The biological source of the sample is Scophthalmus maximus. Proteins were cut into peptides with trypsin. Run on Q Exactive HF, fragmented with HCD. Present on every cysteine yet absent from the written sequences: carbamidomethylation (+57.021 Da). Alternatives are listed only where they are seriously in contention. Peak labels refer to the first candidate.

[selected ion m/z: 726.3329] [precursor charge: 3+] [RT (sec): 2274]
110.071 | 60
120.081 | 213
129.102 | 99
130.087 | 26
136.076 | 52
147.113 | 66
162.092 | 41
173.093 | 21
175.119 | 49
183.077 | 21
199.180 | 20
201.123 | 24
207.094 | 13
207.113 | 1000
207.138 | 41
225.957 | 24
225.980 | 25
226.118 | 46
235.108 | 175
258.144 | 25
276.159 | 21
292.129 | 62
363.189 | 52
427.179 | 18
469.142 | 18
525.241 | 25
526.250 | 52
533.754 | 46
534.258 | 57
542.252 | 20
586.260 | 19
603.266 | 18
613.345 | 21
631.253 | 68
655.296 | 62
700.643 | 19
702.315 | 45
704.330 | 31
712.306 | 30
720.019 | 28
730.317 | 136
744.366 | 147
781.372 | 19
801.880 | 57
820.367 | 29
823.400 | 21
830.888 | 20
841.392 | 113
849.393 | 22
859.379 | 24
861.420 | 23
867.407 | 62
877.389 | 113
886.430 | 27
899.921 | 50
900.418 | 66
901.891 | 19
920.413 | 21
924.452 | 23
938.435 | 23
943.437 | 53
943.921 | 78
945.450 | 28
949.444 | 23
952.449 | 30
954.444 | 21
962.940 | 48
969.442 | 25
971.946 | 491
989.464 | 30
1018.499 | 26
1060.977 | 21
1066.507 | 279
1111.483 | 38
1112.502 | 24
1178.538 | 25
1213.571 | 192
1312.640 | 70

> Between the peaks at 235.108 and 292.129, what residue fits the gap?
A gap of 57.021 fits glycine (G), residue mass 57.021.

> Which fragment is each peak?
147.113 = y1 +K; 276.159 = y2 +E; 363.189 = y3 +S; 526.250 = y4 +Y; 655.296 = y5 +E; 841.392 = y7 +SV; 969.442 = y8 +Q; 1066.507 = y9 +P; 533.754 = y9 2+; 1213.571 = y10 +F; 1312.640 = y11 +V; 899.921 = y15 2+; 943.437 = y16 2+ +S; 971.946 = y17 2+ +G; 235.108 = b2 +SF; 292.129 = b3 +G; 1111.483 = b10; 712.306 = b13 2+ +PQS; 129.102 = y1-H2O; 130.087 = y1-NH3; 258.144 = y2-H2O; 173.093 = y3-H2O 2+; 525.241 = y9-NH3 2+; 781.372 = y13-NH3 2+; 962.940 = y17-H2O 2+; 207.113 = a2; 226.118 = internal PQ; 704.330 = internal PQSVEY; 110.071 = Imm-H; 120.081 = Imm-F; 136.076 = Imm-Y; 534.258 = y9 2+ isotope; 900.418 = y15 2+ isotope

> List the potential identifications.
SFGSGYEHVFPQSVEYSEK
Confidence: high, 99%
Runners-up: n/a

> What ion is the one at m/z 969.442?
m/z 969.442 is y8: the last 8 residues (QSVEYSEK), charge 1+.

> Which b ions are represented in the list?
b2, b3, b10 and b13.